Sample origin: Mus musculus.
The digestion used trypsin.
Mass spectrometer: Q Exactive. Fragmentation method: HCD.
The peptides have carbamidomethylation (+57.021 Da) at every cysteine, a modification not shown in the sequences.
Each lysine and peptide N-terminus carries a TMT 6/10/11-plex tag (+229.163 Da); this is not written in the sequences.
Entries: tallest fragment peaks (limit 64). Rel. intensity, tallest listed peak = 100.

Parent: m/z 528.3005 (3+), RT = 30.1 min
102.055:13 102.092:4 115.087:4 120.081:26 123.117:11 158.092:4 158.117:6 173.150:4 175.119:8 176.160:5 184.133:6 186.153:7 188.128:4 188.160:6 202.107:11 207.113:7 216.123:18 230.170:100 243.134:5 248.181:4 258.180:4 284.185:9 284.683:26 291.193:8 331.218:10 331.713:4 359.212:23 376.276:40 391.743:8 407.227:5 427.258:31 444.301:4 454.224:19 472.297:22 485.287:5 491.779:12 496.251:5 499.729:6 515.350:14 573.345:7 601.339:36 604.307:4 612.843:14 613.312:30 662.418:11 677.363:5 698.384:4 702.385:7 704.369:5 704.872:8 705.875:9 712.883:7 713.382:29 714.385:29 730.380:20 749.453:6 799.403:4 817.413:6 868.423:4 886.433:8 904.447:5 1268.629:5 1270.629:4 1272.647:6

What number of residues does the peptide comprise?
Its length is 9 residues.

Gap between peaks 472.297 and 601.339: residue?
Observed difference: 129.042. Matching residue: glutamate (E). Residue mass: 129.043.

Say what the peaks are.
- 102.06: Imm-E
- 120.08: Imm-F
- 230.17: whole tag
- 258.18: y2-NH3²⁺
- 331.22: a1
- 331.71: y3-NH3²⁺
- 359.21: b1
- 376.28: y1
- 427.26: y5²⁺
- 444.30: a2
- 472.30: b2
- 491.78: y6²⁺
- 515.35: y2-NH3
- 573.35: a3
- 601.34: b3
- 604.31: b8²⁺
- 612.84: y8²⁺
- 662.42: y3-NH3
- 702.39: a4
- 730.38: b4
- 749.45: y4-NH3
- 799.40: b5-H2O
- 817.41: b5
- 886.43: b6-H2O
- 904.45: b6

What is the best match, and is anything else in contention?
1) ELEESSFRK: 99%

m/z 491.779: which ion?
The ion observed at m/z 491.779 is y6²⁺. It represents the last 6 residues (ESSFRK), charge 2+.

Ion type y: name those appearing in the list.
y1, y5, y6 and y8.

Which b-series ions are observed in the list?
b1, b2, b3, b4, b5, b6 and b8.